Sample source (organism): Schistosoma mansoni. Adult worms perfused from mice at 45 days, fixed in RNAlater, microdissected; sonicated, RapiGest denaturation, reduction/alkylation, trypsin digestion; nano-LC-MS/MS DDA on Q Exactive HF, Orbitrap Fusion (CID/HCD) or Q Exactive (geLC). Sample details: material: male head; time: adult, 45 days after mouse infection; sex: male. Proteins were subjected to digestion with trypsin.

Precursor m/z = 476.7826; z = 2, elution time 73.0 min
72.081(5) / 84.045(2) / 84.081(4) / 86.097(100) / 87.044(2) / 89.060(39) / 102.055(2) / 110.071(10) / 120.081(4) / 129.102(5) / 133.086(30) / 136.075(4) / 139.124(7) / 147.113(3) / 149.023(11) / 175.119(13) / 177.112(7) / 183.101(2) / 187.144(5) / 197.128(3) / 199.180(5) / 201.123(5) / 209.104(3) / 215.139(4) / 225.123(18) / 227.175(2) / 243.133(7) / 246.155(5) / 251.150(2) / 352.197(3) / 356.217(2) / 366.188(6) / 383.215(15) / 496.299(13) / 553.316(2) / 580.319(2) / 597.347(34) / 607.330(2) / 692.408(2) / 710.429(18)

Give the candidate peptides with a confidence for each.
(ac)-SILTIHAR (high)

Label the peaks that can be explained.
- 86.097: Imm-L/I
- 597.347: y5
- 710.429: y6
- 225.123: b2-H2O
- 383.215: y3
- 496.299: y4
- 175.119: y1
- 110.071: Imm-H
- 243.133: b2
- 366.188: y3-NH3
- 199.180: int IL-CO
- 246.155: y2
- 215.139: a2
- 352.197: int TIH
- 209.104: int HA
- 102.055: a1
- 580.319: y5-NH3
- 227.175: int IL
- 356.217: b3
- 251.150: int IH